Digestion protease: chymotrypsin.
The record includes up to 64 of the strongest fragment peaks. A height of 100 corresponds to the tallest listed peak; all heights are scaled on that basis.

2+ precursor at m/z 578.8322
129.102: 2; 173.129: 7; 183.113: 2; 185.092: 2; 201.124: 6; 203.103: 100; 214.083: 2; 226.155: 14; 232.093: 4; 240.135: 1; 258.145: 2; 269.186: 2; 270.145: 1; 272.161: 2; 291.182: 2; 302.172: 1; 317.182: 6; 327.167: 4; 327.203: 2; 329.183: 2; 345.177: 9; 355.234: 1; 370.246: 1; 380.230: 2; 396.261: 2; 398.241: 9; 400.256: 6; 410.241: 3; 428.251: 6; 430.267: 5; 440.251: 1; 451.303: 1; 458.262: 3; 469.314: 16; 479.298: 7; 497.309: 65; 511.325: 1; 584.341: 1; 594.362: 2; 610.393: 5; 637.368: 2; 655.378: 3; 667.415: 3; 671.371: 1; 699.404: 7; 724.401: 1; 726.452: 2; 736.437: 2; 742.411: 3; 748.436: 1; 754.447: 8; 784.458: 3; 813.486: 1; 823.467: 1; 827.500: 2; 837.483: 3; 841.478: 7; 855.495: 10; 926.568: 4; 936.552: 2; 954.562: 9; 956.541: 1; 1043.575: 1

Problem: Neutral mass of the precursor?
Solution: In daltons, 1155.650, from (m/z − 1.00728) × 2.

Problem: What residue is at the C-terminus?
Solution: It is serine (S).

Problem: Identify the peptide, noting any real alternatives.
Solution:
- ISSGLPKTAVPS | 99%

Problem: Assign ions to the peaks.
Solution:
| m/z | ion |
|---|---|
| 173.129 | a2 |
| 183.113 | b2-H2O |
| 185.092 | y2-H2O |
| 201.124 | b2 |
| 203.103 | y2 |
| 214.083 | int(SSG-H2O) |
| 226.155 | int(PK) |
| 232.093 | int(SSG) |
| 240.135 | int(SGL-H2O) |
| 258.145 | int(SGL) |
| 270.145 | b3-H2O |
| 272.161 | int(TAV) |
| 302.172 | y3 |
| 317.182 | a4 |
| 327.167 | b4-H2O |
| 327.203 | int(PKT) |
| 345.177 | b4 |
| 396.261 | int(GLPK) |
| 398.241 | int(PKTA) |
| 400.256 | int(KTAV) |
| 428.251 | b9++ |
| 430.267 | a5 |
| 440.251 | b5-H2O |
| 458.262 | b5 |
| 497.309 | int(PKTAV) |
| 584.341 | y6-H2O |
| 594.362 | int(PKTAVP) |
| 699.404 | y7 |
| 784.458 | b8 |
| 827.500 | a9 |
| 837.483 | b9-H2O |
| 855.495 | b9 |
| 926.568 | a10 |
| 936.552 | b10-H2O |
| 954.562 | b10 |
| 956.541 | y10 |
| 1043.575 | y11 |

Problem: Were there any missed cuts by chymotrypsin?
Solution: Missed cleavages: none.